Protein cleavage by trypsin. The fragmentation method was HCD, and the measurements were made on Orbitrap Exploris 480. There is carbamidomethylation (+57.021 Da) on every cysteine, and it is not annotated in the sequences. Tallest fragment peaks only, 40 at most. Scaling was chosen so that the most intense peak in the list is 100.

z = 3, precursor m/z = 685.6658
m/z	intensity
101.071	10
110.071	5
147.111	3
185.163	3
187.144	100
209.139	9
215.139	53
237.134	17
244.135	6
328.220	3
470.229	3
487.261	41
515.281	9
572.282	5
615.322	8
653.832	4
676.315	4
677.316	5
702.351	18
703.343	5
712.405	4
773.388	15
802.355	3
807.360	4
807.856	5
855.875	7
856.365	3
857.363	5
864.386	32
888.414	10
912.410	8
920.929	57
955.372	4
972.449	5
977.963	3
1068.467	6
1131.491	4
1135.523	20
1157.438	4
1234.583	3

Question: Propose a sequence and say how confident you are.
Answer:
1. TLINNRPDNEDASQPNTR (prob. 0.99)

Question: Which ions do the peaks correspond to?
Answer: y4 = 487.261 | y4++ = 244.135 | y5 = 615.322 | y6 = 702.351 | y7 = 773.388 | y8 = 888.414 | y10 = 1131.491 | y14++ = 807.360 | y15++ = 864.386 | y16++ = 920.929 | b2 = 215.139 | b3 = 328.220 | b6 = 712.405 | b12++ = 677.316 | y4-NH3 = 470.229 | y15-NH3++ = 855.875 | y16-NH3++ = 912.410 | a2 = 187.144 | immonium Q = 101.071 | y14++ 13C = 807.856